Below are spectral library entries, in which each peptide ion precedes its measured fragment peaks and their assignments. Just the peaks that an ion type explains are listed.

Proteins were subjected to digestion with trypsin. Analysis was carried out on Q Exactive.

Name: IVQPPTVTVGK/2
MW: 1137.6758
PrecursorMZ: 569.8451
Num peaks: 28
101.071 74 imm Q
129.102 9 y1-H2O
130.086 3 y1-NH3
147.112 6 y1
171.112 5 int PT-CO
181.097 16 int PT-H2O
185.164 100 a2
186.123 4 y2-H2O
199.107 4 int PT
204.134 17 y2
213.159 46 b2
228.134 12 int VQ
341.219 9 b3
351.212 4 y7++
395.228 7 int PPTV
399.739 9 y8++
404.249 22 y4
454.762 15 y9-H2O++
496.275 5 int PPTVT
503.317 7 y5
595.344 10 int PPTVTV
604.367 6 y6
701.420 18 y7
780.455 4 y8-H2O
798.471 85 y8
908.518 7 y9-H2O
909.503 24 y9-NH3
926.532 6 y9
How sure: secure, 99%

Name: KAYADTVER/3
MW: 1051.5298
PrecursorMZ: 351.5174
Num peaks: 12
102.055 10 imm E
112.087 16 imm R-NH3
136.075 82 imm Y
158.092 14 y1-NH3
175.118 100 y1
183.112 15 b2-NH3
304.162 27 y2
363.201 12 b3
403.229 56 y3
434.237 29 b4
504.272 10 y4
549.264 19 b5
How sure: secure, 99%

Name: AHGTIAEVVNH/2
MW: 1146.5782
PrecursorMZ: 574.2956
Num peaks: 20
110.072 78 imm H
156.076 74 y1
181.108 33 a2
209.104 100 b2
253.093 6 y2-NH3
270.120 11 y2
313.188 10 int VVN
367.171 8 b4
369.188 12 y3
462.247 6 b5-H2O
468.256 10 y4
480.253 7 b5
551.291 6 b6
668.332 6 y6
680.335 6 b7
779.407 7 b8
878.475 6 b9
921.480 7 y9-H2O
922.467 9 y9-NH3
939.487 23 y9
How sure: secure, 99%